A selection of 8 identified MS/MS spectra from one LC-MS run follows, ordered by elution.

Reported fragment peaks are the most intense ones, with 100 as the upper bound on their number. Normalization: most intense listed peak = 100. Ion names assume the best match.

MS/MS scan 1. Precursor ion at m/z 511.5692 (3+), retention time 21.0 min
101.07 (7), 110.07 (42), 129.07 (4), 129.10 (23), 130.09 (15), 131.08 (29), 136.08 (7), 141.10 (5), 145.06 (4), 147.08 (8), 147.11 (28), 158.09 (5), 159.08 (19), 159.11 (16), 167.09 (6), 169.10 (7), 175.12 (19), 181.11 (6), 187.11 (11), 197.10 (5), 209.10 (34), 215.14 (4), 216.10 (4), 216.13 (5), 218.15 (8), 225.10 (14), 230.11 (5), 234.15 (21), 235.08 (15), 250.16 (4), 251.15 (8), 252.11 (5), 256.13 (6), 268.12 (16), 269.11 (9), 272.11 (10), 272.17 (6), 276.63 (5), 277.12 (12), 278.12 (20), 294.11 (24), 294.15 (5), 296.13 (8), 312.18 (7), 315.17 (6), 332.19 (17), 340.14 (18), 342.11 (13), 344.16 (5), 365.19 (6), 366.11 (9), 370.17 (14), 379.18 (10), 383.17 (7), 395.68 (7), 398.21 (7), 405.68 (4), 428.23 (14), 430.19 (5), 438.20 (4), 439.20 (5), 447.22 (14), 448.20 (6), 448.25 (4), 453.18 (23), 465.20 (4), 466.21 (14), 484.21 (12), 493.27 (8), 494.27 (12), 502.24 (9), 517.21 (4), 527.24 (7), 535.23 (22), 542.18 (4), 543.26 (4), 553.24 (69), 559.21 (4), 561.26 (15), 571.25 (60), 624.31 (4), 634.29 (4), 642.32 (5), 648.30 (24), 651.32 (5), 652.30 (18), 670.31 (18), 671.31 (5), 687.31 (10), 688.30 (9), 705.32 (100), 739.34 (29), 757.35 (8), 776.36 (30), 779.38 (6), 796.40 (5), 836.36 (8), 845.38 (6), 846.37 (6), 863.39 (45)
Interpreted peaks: 147.11 -> y1, 218.15 -> y2, 332.19 -> y3, 447.22 -> y4, 561.26 -> y5, 648.30 -> y6, 705.32 -> y7, 776.36 -> y8, 863.39 -> y9, 209.10 -> b2, 296.13 -> b3, 383.17 -> b4, 484.21 -> b5, 571.25 -> b6, 670.31 -> b7, 757.35 -> b8, 379.18 -> b8++, 129.10 -> y1-H2O, 130.09 -> y1-NH3, 315.17 -> y3-NH3, 430.19 -> y4-NH3, 543.26 -> y5-H2O, 687.31 -> y7-H2O, 688.30 -> y7-NH3, 344.16 -> y7-H2O++, 845.38 -> y9-H2O, 846.37 -> y9-NH3, 466.21 -> b5-H2O, 553.24 -> b6-H2O, 277.12 -> b6-H2O++, 652.30 -> b7-H2O, 739.34 -> b8-H2O, 370.17 -> b8-H2O++, 535.23 -> b12-NH3++, 181.11 -> a2, 642.32 -> a7, 101.07 -> internal AG-CO, 129.07 -> internal AG, 131.08 -> internal AS-CO, 145.06 -> internal GS, 159.08 -> internal AS, 159.11 -> internal SV-CO, 169.10 -> internal SV-H2O, 187.11 -> internal SV, 216.10 -> internal SAG, 110.07 -> immonium H
Match: HASSTSVSAGSNDNAK
Match confidence: 0.99
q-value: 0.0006 | From protein: Glutaredoxin-3 (GLRX3, A0A8V0X242) | Order not fixed by the main ion series: H1-A2

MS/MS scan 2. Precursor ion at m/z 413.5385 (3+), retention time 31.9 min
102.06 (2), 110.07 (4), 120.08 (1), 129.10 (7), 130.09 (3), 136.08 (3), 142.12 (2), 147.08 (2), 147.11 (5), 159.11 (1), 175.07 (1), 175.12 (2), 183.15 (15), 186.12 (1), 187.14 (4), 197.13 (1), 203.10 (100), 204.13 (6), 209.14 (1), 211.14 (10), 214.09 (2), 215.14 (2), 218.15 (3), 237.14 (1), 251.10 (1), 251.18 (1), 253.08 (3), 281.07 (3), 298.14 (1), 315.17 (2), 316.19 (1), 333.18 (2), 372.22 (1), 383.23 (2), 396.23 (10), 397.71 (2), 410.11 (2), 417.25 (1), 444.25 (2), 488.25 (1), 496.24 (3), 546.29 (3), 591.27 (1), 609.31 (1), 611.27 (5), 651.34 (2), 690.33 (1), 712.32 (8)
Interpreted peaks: 147.11 -> y1, 204.13 -> y2, 372.22 -> y4, 397.71 -> y8++, 129.10 -> y1-H2O, 130.09 -> y1-NH3, 186.12 -> y2-H2O, 102.06 -> a1, 110.07 -> immonium H
Match: EESVGHVEPAGK
Match confidence: 0.90
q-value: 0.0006 | From protein: MAP3K12 binding inhibitory protein 1 (MBIP, A0A8V0XDJ2) | Order not fixed by the main ion series: E1-V4, G5-E8, P9-A10

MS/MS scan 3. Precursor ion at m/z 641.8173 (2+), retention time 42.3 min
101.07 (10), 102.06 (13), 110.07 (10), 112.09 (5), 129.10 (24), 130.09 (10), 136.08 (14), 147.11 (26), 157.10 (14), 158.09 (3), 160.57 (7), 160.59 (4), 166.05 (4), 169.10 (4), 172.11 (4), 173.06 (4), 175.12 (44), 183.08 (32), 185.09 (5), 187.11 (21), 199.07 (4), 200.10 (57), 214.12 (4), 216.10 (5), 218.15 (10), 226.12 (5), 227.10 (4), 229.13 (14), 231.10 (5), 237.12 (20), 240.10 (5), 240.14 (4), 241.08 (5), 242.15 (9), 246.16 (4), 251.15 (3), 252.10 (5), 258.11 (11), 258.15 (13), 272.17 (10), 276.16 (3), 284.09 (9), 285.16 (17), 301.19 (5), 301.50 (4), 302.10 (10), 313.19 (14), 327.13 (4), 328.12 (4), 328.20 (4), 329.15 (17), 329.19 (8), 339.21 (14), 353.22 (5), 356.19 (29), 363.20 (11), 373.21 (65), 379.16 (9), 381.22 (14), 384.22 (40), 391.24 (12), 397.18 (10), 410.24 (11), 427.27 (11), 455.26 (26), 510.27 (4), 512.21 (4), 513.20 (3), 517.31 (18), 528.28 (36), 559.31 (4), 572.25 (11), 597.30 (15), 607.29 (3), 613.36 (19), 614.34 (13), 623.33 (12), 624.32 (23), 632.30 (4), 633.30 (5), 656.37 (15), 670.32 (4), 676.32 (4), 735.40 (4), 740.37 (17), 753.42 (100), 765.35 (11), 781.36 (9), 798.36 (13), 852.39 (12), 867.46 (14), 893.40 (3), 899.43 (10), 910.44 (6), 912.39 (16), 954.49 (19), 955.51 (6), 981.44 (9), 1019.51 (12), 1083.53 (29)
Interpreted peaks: 147.11 -> y1, 276.16 -> y2, 373.21 -> y3, 559.31 -> y5, 656.37 -> y6, 753.42 -> y7, 867.46 -> y8, 954.49 -> y9, 1083.53 -> y10, 200.10 -> b2, 329.15 -> b3, 129.10 -> y1-H2O, 130.09 -> y1-NH3, 258.15 -> y2-H2O, 597.30 -> y11-H2O++, 183.08 -> b2-NH3, 512.21 -> b5-H2O, 513.20 -> b5-NH3, 893.40 -> b9-NH3, 172.11 -> a2, 381.22 -> internal PPSV, 101.07 -> immonium Q, 102.06 -> immonium E
Match: AQESNPPSVPEK
Match confidence: 0.99
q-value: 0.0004 | From protein: POP1 homolog, ribonuclease P/MRP subunit (POP1, A0A8V0YEA9) | Order not fixed by the main ion series: A1-Q2, S8-V9

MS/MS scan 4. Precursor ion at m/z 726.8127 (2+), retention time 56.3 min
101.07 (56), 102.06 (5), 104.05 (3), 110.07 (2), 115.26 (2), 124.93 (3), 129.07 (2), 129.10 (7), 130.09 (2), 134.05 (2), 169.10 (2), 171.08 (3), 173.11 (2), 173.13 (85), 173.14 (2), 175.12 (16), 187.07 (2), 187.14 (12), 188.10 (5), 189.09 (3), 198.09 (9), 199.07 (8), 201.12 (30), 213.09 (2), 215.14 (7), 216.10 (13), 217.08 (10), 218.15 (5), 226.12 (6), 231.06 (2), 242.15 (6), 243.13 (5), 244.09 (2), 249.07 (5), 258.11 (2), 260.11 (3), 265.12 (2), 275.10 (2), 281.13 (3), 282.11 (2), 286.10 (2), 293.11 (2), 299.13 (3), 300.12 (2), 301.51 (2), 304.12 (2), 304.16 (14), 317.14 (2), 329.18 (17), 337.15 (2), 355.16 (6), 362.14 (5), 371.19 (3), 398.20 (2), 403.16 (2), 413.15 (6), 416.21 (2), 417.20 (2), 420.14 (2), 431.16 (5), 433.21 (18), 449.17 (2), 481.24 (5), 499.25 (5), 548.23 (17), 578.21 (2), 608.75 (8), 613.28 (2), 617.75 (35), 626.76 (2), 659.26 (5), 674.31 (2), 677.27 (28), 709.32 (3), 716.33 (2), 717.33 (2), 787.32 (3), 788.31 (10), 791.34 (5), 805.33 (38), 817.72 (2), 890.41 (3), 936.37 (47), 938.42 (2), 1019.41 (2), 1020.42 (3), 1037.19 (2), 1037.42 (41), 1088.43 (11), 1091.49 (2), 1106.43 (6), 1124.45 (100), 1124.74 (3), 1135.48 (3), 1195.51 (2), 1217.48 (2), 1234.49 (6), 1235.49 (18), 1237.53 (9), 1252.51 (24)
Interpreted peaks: 175.12 -> y1, 304.16 -> y2, 433.21 -> y3, 548.23 -> y4, 677.27 -> y5, 805.33 -> y6, 936.37 -> y7, 1037.42 -> y8, 1124.45 -> y9, 1252.51 -> y10, 626.76 -> y10++, 201.12 -> b2, 329.18 -> b3, 416.21 -> b4, 659.26 -> y5-H2O, 787.32 -> y6-H2O, 788.31 -> y6-NH3, 1019.41 -> y8-H2O, 1235.49 -> y10-NH3, 617.75 -> y10-H2O++, 398.20 -> b4-H2O, 499.25 -> b5-H2O, 173.13 -> a2, 171.08 -> internal ST-H2O, 188.10 -> internal QS-CO, 189.09 -> internal ST, 198.09 -> internal QS-H2O, 216.10 -> internal QS, 242.15 -> internal LQ, 258.11 -> internal QE, 260.11 -> internal MQ, 299.13 -> internal QST-H2O, 317.14 -> internal QST, 101.07 -> immonium Q, 102.06 -> immonium E, 104.05 -> immonium M
Match: SLQSTMQEDEER
Match confidence: 0.90
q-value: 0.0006 | From protein: GRIP and coiled-coil domain containing 2 (GCC2, A0A8V0YKB0) | Order not fixed by the main ion series: S1-L2

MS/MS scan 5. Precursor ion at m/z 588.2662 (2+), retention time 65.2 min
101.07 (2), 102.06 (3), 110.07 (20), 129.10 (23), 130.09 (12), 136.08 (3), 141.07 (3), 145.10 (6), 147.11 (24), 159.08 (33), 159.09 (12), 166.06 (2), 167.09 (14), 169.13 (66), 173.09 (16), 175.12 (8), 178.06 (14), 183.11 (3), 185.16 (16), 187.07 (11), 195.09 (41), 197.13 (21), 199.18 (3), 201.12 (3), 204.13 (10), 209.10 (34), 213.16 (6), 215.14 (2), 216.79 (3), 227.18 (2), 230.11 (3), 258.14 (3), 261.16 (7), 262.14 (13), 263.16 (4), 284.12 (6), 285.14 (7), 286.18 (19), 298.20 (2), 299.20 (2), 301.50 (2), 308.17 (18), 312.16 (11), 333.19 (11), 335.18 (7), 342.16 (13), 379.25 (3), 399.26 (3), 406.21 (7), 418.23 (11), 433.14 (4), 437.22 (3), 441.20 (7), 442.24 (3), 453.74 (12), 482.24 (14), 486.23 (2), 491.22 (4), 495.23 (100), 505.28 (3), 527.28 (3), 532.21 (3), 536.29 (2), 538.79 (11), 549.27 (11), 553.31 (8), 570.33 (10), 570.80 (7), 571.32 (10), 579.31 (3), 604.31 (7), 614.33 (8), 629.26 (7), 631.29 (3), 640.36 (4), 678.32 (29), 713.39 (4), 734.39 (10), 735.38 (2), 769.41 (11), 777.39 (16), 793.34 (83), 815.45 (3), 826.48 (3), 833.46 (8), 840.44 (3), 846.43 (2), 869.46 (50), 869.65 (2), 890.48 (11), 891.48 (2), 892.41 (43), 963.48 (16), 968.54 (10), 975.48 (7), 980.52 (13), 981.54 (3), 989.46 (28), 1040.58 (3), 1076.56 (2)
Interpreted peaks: 147.11 -> y1, 418.23 -> y4, 549.27 -> y5, 678.32 -> y6, 793.34 -> y7, 892.41 -> y8, 989.46 -> y9, 495.23 -> y9++, 187.07 -> b2, 284.12 -> b3, 129.10 -> y1-H2O, 130.09 -> y1-NH3, 486.23 -> y9-H2O++, 159.08 -> a2, 312.16 -> internal PVD, 433.14 -> internal DEMG, 629.26 -> internal PVDEMG, 102.06 -> immonium E
Match: DAPVDEMGVDK
Match confidence: 0.99
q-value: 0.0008 | From protein: Endonuclease III-like protein 1 (NTHL1, A7M7B9) | Order not fixed by the main ion series: D1-A2, G8-D10
Apparently also in the isolation window: GHFVTQVAMGK (2+, m/z 587.80): 195.09 -> b2, 204.13 -> y2, 335.18 -> y3, 342.16 -> b3, 406.21 -> y4, 505.28 -> y5, 734.39 -> y7, 769.41 -> b7, 833.46 -> y8, 840.44 -> b8

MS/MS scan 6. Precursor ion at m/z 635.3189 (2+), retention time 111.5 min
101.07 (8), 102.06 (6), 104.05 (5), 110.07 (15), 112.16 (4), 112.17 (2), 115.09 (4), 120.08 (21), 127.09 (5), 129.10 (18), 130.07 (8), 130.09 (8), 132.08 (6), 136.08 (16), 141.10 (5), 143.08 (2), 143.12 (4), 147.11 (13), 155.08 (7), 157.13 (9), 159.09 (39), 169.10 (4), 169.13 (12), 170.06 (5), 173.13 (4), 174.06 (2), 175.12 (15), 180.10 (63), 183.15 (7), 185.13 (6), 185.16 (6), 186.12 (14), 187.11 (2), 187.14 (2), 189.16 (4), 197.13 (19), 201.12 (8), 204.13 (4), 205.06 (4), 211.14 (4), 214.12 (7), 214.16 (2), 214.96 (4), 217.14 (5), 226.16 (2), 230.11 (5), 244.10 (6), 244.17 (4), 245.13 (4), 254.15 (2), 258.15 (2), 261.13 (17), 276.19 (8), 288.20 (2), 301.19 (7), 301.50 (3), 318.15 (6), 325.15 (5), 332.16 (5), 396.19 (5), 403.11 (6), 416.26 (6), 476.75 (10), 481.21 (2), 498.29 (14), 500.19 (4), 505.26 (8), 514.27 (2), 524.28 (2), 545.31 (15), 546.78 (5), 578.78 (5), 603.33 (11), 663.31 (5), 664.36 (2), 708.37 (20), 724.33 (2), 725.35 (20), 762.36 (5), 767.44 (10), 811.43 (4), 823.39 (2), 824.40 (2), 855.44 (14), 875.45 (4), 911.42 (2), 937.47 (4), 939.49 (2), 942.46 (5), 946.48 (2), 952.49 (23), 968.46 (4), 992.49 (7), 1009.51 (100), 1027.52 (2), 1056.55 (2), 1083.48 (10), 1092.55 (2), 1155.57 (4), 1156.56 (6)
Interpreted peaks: 175.12 -> y1, 288.20 -> y2, 416.26 -> y3, 545.31 -> y4, 708.37 -> y5, 855.44 -> y6, 952.49 -> y7, 476.75 -> y7++, 1009.51 -> y8, 505.26 -> y8++, 1156.56 -> y9, 578.78 -> y9++, 261.13 -> b2, 318.15 -> b3, 725.35 -> b6, 992.49 -> y8-NH3, 1092.55 -> y9-CH4SO, 546.78 -> y9-CH4SO++, 197.13 -> b2-CH4SO, 254.15 -> b3-CH4SO, 603.33 -> p-CH4SO++, 101.07 -> immonium Q, 102.06 -> immonium E, 104.05 -> immonium M, 120.08 -> immonium F, 136.08 -> immonium Y
Match: LM[Oxidation]GPFYEQLR
Match confidence: 0.99
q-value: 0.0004 | Order not fixed by the main ion series: none

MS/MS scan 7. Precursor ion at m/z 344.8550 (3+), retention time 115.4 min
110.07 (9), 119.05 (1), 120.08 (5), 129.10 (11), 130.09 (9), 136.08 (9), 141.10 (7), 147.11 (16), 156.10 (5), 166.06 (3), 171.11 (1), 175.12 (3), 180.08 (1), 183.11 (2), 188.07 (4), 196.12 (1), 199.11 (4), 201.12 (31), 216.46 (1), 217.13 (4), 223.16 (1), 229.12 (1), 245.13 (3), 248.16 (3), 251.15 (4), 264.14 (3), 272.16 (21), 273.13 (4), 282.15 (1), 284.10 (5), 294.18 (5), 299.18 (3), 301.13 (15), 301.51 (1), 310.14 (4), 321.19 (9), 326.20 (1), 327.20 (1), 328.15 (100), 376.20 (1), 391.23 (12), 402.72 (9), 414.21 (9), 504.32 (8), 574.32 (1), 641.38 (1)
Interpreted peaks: 147.11 -> y1, 294.18 -> y2, 391.23 -> y3, 196.12 -> y3++, 504.32 -> y4, 641.38 -> y5, 321.19 -> y5++, 402.72 -> y6++, 229.12 -> b2, 129.10 -> y1-H2O, 130.09 -> y1-NH3, 201.12 -> a2, 414.21 -> internal IYH, 110.07 -> immonium H, 120.08 -> immonium F, 136.08 -> immonium Y
Match: DIYHLPFK
Match confidence: 0.99
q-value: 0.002 | From protein: von Willebrand factor A domain-containing protein 8 (VWA8, A0A8V0XCZ9) | Order not fixed by the main ion series: D1-I2

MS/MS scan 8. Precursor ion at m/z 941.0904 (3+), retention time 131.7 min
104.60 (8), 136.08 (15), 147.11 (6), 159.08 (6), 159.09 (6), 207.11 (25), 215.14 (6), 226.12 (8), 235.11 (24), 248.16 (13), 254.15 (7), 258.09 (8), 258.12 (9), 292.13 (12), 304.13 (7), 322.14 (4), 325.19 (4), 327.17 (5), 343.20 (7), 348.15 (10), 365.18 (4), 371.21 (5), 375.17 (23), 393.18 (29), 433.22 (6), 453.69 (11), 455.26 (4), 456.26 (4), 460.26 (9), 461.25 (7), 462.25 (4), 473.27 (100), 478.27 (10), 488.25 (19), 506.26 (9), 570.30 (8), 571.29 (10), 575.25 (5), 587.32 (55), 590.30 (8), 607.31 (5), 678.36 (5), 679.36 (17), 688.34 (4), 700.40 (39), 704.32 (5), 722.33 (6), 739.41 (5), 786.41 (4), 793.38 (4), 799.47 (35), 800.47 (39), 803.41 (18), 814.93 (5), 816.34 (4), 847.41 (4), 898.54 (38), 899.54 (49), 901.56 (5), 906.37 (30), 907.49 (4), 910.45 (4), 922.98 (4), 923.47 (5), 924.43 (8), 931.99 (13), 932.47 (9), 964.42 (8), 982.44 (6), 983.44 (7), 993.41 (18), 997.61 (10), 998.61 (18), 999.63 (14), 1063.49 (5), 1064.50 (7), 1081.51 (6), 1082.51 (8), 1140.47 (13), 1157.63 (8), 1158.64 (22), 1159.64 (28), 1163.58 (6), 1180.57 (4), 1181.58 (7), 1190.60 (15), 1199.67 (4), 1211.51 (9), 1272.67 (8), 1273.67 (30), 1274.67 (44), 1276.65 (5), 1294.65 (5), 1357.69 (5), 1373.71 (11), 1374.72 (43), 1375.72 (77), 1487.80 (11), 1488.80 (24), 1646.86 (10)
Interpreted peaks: 433.22 -> y4, 906.37 -> y8, 453.69 -> y8++, 993.41 -> y9, 1140.47 -> y10, 1211.51 -> y11, 816.34 -> y14++, 258.12 -> b2, 371.21 -> b3, 907.49 -> b8, 1190.60 -> b11, 136.08 -> immonium Y, 159.09 -> immonium W
Match: WALVTAHQPGEPC[Carbamidomethyl]YAFSPC[Carbamidomethyl]TDSGNR
Match confidence: 0.90
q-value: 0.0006 | Order not fixed by the main ion series: W1-A2, V4-Q8, P9-E11, P12-Y14, P18-D21, S22-R25

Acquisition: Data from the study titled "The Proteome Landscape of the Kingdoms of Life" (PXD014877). enzyme=trypsin. Precursors were fragmented using HCD; instrument: Q Exactive.